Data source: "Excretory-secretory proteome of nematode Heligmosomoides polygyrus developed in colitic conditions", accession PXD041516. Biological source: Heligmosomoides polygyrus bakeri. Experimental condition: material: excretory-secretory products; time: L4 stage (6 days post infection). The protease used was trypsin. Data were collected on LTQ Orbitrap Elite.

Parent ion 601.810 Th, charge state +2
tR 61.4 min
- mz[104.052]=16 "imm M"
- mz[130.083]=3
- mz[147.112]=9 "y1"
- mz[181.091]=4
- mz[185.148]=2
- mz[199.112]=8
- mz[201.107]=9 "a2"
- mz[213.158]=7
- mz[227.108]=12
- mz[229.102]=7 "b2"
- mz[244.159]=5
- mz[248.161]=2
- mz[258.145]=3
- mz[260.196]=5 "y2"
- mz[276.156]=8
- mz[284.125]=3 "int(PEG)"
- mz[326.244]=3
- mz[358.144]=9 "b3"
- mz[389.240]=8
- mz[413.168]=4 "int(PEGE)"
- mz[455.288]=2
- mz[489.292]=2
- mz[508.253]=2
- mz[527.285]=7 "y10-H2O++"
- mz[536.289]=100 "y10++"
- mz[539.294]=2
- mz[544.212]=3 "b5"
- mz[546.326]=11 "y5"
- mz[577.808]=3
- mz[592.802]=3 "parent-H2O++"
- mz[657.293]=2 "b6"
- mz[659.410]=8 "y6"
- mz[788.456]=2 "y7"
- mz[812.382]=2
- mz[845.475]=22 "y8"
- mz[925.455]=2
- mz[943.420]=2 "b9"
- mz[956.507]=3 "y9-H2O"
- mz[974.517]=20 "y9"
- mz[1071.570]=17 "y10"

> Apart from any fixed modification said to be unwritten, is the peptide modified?
No.

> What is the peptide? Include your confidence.
MPEGELGTQIK (prob. 99%)

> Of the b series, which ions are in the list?
b2, b3, b5, b6 and b9.

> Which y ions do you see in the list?
y1, y2, y5, y6, y7, y8, y9 and y10.

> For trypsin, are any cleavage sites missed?
No missed sites.

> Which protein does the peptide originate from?
Eukaryotic translation initiation factor 5A (HPBE_LOCUS11751, A0A183FUA7), residues 119 to 129.